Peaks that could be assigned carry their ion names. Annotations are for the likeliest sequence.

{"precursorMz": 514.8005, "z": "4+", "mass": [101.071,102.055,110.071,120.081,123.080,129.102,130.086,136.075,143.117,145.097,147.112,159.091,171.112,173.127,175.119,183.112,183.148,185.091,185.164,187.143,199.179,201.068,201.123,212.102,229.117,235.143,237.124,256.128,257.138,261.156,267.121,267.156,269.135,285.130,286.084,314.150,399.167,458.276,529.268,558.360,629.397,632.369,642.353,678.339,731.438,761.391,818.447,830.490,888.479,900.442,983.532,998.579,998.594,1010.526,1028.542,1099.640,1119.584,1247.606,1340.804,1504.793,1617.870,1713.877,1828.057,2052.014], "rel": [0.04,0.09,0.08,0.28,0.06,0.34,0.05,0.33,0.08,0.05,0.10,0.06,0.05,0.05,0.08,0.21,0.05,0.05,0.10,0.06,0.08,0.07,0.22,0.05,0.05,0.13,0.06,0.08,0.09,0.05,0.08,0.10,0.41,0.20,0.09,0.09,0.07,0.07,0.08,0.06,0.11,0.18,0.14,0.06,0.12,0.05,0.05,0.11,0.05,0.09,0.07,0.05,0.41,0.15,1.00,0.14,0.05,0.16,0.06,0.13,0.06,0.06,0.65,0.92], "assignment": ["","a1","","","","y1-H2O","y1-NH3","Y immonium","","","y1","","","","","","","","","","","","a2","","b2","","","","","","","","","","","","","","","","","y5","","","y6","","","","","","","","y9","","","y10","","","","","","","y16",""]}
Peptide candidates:
  EVPNYKLITPAVVSERLK, strong, 90%
Chemical formula: C94H158N24O27 | Precursor error: +0.0 ppm | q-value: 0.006 | Source protein: Small ribosomal subunit protein eS25 (RPS25, P62851) | Residues: 61-78 | Precursor neutral mass: 2055.173 Da | Order not shown by the fragments: E1-V2, P3-I8, P10-V12, S14-L17

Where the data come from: Organisms in this study: Homo sapiens and Mus musculus. Protein cleavage by trypsin. Peaks come from MaxQuant's processed lists, in which most multiply charged fragments are given as 1+.